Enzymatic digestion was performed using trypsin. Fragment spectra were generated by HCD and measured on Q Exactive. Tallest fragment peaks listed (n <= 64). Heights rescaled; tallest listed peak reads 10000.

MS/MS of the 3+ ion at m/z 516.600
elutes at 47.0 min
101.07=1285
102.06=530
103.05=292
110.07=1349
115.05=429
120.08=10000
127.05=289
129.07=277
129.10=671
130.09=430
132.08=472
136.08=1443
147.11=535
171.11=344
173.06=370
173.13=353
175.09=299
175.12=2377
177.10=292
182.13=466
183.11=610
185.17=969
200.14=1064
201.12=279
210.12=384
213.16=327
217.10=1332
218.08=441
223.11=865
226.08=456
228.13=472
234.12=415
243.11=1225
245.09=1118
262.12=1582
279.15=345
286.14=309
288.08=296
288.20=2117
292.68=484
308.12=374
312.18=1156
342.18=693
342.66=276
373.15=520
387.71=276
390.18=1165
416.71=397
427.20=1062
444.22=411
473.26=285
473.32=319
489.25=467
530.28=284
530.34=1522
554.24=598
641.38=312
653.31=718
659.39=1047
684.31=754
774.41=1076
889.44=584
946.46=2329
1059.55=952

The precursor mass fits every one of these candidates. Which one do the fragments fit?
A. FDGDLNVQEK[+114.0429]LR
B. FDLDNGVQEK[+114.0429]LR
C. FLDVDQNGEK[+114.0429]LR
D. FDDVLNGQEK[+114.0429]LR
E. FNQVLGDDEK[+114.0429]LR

Answer: E

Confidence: 99%
Fragment matches: 175.12 y1, 288.20 y2, 530.34 y3, 659.39 y4, 774.41 y5, 387.71 y5 2+, 889.44 y6, 946.46 y7, 1059.55 y8, 530.28 y8 2+, 262.12 b2, 390.18 b3, 489.25 b4, 641.38 y4-H2O, 245.09 b2-NH3, 373.15 b3-NH3, 234.12 a2, 171.11 LG internal, 173.06 GD internal, 185.17 VL-CO internal, 200.14 QV-CO internal, 213.16 VL internal, 228.13 QV internal, 243.11 NQ internal, 286.14 LGD internal, 288.08 GDD internal, 342.18 NQV internal, 101.07 imm. Q, 102.06 imm. E, 120.08 imm. F